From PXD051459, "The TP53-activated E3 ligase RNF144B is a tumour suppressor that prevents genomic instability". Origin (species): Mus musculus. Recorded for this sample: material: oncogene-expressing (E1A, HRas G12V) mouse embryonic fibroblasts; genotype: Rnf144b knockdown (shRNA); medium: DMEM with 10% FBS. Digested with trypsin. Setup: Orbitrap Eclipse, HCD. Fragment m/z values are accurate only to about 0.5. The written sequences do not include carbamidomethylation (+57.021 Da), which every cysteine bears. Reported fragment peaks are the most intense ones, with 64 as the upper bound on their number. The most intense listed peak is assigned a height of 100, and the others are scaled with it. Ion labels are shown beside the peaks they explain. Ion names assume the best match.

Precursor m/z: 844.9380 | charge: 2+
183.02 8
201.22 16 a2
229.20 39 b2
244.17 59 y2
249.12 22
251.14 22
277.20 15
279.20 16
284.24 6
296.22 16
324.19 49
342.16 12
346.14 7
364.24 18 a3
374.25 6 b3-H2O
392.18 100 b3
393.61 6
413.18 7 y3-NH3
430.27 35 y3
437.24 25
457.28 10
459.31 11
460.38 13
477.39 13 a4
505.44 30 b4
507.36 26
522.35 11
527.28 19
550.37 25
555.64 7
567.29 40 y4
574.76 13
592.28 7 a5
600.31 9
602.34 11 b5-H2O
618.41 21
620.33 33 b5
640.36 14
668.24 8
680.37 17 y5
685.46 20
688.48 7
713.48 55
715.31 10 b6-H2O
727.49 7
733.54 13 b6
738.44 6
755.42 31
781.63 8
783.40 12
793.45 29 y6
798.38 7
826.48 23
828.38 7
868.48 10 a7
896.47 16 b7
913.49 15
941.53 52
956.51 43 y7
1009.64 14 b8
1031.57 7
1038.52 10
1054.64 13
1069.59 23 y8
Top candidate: LDYLDLYLIHWPQ
Match probability: 0.99
Mods: none | Chemical formula: C83H117N17O21 | Calculated mass: 1687.8610 Da | Precursor mass error: +0.3 ppm | Matched intensity: 47% | Bonds covered: 10 of 12 | Measured neutral mass: 1687.861 Da | Cleavage: one end was not made by the enzyme